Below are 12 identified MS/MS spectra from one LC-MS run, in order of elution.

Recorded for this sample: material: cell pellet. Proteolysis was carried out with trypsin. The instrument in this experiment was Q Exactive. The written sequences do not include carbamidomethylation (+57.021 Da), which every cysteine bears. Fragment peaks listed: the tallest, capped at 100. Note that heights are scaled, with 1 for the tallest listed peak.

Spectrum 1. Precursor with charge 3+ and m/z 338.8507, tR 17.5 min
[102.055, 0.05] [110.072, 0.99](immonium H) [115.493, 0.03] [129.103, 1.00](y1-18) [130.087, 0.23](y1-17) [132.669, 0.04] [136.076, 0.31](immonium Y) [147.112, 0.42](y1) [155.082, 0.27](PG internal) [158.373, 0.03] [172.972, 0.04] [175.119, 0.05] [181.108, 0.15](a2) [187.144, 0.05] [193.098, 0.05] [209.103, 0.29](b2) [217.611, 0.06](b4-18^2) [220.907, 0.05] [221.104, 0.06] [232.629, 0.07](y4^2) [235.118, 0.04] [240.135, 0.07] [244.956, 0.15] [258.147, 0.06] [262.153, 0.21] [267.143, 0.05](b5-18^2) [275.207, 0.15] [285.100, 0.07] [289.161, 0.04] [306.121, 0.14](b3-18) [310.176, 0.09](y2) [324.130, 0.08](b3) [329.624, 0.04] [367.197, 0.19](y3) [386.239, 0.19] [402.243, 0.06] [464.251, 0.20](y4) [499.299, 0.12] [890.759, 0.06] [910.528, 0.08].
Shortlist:
  HADKVPGYK (confidence 0.99)
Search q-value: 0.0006

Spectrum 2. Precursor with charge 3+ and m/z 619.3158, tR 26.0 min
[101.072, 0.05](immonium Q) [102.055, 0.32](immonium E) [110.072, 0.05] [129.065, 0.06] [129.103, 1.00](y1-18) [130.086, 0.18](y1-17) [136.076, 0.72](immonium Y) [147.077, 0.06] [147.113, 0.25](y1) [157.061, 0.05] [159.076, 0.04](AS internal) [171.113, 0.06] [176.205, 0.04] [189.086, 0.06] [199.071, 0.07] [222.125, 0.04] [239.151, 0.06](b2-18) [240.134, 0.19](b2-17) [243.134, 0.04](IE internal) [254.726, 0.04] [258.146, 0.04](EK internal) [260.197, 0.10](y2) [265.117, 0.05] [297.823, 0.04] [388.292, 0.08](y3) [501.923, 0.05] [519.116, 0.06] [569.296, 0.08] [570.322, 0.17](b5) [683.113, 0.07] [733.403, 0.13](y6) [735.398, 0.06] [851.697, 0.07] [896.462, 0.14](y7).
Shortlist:
  KQIEASSSEYDTEKLK (confidence 0.90)
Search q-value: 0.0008; Protein: Chaperonin GroEL (groL, A0A0B7GQ81); Position in protein: 350-365

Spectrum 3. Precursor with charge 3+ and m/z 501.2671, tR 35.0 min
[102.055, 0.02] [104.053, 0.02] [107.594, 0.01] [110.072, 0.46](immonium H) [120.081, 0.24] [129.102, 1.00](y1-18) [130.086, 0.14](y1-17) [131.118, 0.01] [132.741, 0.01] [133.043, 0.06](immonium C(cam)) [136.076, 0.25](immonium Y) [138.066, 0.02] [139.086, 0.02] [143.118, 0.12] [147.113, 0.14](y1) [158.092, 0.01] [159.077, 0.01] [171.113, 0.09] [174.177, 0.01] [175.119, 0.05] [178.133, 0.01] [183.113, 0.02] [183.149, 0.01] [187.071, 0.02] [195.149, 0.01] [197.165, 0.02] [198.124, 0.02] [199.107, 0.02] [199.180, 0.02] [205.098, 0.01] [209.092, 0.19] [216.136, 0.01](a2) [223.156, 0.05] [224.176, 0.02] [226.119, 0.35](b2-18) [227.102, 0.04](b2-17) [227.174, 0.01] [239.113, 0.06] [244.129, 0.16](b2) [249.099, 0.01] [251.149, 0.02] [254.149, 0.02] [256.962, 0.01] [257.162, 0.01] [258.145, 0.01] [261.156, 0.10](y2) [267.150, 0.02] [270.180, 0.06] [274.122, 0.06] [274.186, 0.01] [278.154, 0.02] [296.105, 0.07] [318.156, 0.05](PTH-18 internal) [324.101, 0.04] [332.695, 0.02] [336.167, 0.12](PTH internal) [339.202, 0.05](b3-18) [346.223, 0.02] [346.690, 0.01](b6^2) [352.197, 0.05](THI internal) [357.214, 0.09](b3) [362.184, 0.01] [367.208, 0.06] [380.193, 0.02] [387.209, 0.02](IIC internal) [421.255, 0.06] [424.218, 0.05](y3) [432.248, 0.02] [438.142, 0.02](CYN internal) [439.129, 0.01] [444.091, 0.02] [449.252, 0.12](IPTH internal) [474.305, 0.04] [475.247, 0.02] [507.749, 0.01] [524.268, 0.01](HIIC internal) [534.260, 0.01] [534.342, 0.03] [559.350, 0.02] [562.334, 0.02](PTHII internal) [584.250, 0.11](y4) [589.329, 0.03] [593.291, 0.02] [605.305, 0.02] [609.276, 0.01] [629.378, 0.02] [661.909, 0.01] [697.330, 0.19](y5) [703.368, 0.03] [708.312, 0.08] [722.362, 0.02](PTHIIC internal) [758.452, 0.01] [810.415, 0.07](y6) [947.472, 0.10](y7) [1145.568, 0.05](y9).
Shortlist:
  DKIPTHIICYNK (confidence 0.99)
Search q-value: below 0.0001; Protein: Selenium metabolism protein YedF (yedF, A0A0B7GUF4); Position in protein: 119-130

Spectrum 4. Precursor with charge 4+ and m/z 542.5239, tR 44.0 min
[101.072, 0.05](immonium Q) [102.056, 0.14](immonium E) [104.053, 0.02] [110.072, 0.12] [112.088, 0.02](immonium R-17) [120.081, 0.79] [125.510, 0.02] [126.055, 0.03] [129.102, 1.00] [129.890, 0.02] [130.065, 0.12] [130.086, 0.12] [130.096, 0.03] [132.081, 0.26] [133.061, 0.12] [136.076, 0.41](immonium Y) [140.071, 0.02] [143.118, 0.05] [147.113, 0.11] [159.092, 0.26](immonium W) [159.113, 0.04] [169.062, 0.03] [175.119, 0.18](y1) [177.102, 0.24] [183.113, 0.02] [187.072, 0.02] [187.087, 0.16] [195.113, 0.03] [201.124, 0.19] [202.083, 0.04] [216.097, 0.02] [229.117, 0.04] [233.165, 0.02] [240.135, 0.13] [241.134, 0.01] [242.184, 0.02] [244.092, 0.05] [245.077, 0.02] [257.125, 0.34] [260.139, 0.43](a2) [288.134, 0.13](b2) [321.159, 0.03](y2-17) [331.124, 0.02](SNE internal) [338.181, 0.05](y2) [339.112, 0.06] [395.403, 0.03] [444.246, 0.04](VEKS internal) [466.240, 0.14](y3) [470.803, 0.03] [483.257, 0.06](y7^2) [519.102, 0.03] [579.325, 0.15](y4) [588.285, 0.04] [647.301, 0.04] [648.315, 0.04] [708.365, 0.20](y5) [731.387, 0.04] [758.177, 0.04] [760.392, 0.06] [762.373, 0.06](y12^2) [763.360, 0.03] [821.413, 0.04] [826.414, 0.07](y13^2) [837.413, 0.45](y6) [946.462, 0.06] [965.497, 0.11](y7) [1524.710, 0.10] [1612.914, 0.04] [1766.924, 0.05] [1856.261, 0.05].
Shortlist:
  TWVEKSNEDLKEEIQYR (confidence 0.99)
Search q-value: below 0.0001; Protein: Uncharacterized protein (FUT82_10420, A0A0B7GTD6); Position in protein: 87-103

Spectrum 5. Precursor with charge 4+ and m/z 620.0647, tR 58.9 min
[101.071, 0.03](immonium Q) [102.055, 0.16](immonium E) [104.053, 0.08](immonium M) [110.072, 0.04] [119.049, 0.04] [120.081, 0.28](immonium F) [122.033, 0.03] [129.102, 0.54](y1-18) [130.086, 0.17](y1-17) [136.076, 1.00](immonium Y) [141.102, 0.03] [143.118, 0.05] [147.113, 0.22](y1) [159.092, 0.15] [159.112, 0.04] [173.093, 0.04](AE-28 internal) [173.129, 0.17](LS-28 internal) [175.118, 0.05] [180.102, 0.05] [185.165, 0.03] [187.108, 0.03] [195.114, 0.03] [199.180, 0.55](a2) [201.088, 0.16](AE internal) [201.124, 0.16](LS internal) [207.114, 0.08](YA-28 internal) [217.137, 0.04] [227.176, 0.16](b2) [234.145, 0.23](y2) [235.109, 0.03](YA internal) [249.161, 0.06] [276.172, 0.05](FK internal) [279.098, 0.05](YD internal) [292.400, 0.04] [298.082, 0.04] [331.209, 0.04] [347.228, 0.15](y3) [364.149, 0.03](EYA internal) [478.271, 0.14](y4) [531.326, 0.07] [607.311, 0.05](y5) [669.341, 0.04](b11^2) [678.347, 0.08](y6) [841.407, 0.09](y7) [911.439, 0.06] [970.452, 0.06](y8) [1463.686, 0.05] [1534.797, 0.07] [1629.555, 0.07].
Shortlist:
  LLYDFKQDKEGGIEYAEMLSK (confidence 0.99)
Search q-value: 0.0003

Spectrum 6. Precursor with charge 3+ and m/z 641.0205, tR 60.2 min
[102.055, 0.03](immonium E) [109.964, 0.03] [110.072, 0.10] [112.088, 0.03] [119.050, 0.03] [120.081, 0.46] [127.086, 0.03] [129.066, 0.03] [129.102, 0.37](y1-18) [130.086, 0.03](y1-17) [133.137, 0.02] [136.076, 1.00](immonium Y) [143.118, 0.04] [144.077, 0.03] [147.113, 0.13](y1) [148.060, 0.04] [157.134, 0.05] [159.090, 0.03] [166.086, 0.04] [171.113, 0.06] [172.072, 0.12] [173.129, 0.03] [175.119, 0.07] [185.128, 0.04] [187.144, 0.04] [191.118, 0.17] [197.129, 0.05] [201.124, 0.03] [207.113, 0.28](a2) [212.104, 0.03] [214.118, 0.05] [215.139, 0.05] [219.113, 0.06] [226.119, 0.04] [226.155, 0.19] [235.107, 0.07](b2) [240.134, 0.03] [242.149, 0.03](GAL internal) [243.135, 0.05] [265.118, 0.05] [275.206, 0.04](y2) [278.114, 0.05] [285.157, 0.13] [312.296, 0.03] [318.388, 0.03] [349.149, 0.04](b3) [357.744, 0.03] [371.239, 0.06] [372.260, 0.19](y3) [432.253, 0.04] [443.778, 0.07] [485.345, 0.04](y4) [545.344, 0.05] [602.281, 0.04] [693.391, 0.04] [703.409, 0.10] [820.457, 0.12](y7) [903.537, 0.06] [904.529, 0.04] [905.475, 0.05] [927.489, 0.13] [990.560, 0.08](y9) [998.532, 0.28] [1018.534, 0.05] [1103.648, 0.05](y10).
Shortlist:
  AYNVGALELGLGYDLPKK (confidence 0.99)
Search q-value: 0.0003

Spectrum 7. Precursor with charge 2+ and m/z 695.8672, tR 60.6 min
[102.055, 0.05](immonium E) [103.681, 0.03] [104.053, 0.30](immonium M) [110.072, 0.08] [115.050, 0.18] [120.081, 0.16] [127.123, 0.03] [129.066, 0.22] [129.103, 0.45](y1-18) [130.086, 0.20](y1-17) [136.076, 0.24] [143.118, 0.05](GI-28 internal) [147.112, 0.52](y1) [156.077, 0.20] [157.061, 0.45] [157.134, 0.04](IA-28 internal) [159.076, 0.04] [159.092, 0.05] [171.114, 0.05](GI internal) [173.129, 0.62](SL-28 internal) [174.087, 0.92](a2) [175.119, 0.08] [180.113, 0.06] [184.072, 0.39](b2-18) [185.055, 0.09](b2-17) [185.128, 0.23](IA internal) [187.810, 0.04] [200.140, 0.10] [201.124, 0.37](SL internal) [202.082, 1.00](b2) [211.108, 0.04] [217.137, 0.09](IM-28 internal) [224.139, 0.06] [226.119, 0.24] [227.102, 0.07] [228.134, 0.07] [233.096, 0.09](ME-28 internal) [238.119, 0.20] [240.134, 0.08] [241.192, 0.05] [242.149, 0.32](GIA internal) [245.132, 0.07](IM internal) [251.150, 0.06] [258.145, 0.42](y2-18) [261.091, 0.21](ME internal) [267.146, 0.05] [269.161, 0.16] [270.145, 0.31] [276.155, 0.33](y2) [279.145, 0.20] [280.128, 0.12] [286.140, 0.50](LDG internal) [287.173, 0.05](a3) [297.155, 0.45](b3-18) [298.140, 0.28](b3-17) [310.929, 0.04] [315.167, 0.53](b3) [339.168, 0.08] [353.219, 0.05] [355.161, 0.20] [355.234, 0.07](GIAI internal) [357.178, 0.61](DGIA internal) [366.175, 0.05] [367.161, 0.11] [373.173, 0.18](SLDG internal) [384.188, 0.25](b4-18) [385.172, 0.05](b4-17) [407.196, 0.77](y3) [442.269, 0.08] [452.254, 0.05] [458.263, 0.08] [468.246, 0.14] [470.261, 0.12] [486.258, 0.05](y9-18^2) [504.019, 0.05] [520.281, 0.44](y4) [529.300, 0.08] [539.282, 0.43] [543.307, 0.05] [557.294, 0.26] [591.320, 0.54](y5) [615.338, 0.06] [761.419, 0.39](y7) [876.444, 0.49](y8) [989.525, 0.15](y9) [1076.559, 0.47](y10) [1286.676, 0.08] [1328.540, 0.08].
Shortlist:
  NSLSLDGIAIMEK (confidence 0.99)
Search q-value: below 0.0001

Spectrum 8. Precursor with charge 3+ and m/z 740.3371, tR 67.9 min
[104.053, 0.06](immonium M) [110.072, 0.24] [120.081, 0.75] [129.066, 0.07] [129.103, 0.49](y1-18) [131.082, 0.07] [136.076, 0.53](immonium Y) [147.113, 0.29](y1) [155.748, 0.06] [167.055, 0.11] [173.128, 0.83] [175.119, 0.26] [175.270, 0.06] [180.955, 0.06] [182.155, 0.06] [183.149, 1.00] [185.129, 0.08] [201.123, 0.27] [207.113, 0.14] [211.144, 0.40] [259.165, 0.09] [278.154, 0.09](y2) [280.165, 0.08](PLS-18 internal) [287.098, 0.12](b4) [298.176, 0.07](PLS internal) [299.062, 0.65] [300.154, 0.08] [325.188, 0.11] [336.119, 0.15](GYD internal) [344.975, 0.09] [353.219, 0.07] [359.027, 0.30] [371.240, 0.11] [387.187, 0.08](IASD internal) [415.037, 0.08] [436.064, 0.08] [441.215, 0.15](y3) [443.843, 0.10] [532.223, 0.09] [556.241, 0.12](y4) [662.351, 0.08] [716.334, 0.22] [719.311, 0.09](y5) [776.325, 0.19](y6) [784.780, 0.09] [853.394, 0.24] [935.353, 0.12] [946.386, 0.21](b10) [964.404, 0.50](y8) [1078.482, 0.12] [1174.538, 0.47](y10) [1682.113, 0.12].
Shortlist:
  GGGDCIASDLVPLSTGYDYMK (confidence 0.99)
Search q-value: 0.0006; Protein: ATP-grasp domain-containing protein (TPHV1_10085, A0A0B7GSD6); Position in protein: 273-293

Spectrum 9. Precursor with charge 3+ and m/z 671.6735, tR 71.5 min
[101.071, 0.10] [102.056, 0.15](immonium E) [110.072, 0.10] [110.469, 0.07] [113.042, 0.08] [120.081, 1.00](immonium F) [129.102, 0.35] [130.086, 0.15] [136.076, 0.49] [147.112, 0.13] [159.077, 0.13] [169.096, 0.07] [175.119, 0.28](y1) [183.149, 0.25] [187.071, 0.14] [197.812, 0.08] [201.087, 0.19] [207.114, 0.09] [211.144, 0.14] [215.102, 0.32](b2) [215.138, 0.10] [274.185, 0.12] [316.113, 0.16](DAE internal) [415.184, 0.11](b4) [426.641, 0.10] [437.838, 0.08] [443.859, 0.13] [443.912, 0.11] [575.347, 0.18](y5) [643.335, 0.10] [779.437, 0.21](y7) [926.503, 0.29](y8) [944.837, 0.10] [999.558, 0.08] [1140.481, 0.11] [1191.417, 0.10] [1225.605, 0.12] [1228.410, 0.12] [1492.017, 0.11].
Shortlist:
  VDAEVPLSEM[Oxidation]FGFSTVLR (confidence 0.90)
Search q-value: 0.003; Protein: Elongation factor G (fusA, A0A0B7GY56); Position in protein: 638-655

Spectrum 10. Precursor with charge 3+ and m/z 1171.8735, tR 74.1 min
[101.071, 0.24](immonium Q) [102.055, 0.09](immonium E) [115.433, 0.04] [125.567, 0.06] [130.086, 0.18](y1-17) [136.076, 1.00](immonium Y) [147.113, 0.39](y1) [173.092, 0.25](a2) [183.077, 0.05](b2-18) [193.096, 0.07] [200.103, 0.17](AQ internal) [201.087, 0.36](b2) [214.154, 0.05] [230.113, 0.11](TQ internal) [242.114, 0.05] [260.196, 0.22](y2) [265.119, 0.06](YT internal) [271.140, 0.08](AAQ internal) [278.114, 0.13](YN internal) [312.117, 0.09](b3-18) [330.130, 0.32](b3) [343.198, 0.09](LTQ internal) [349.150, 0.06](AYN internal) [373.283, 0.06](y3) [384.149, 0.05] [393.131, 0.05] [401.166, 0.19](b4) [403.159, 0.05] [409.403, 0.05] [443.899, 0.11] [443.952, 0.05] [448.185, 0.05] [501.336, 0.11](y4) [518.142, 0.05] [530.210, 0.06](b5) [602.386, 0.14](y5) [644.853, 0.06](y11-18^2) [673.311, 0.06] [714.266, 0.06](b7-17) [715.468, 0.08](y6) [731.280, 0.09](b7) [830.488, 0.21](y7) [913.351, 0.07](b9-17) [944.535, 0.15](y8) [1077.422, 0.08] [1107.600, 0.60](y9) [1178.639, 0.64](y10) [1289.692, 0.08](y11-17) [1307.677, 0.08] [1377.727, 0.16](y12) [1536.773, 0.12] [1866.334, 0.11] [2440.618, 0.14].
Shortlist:
  AEEAENSAQYEQSYGGYTSAAQAYNDLTQIIK (confidence 0.99)
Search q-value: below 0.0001

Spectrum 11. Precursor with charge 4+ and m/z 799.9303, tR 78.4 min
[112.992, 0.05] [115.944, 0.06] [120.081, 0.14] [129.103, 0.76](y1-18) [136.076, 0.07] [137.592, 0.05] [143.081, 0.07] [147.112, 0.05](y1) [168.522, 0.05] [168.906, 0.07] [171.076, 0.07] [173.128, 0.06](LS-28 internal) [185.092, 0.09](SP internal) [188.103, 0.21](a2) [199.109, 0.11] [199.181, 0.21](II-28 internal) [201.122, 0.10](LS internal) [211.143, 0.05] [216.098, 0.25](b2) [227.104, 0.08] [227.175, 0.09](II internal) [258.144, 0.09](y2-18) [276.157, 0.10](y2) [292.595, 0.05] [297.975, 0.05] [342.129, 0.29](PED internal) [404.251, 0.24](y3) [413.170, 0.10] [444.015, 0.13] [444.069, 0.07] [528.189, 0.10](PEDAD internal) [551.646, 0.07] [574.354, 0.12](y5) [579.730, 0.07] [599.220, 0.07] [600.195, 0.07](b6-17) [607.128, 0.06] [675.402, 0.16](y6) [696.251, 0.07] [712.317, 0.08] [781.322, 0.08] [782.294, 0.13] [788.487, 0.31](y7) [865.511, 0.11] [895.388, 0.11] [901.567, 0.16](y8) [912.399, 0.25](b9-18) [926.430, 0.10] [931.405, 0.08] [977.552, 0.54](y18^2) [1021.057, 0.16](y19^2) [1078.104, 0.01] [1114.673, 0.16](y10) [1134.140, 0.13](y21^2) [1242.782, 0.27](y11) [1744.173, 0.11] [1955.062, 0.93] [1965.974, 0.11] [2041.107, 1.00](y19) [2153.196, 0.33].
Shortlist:
  NTGNDDLSIILSPEDADALKNVLLTGLKEK (confidence 0.90)
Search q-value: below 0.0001; Protein: V-type ATP synthase subunit E (atpE, A0A0B7GQ60); Position in protein: 118-147

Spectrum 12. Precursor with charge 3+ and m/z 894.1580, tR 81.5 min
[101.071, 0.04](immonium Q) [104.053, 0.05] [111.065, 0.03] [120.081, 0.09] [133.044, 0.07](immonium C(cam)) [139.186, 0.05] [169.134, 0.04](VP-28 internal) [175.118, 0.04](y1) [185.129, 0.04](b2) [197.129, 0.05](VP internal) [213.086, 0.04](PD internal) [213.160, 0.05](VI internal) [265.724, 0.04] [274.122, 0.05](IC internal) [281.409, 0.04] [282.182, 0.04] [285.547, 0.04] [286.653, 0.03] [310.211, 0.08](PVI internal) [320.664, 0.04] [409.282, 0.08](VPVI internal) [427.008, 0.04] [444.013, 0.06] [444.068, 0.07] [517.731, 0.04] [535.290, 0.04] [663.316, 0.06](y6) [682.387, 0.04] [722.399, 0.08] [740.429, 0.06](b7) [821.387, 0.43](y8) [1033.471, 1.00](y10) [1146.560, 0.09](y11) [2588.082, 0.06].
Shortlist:
  LANTLQVPVIVICILPDGTAIGSCR (confidence 0.90)
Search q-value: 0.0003; Protein: Single-stranded-DNA-specific exonuclease RecJ (recJ, A0A0B7GSF0); Position in protein: 506-530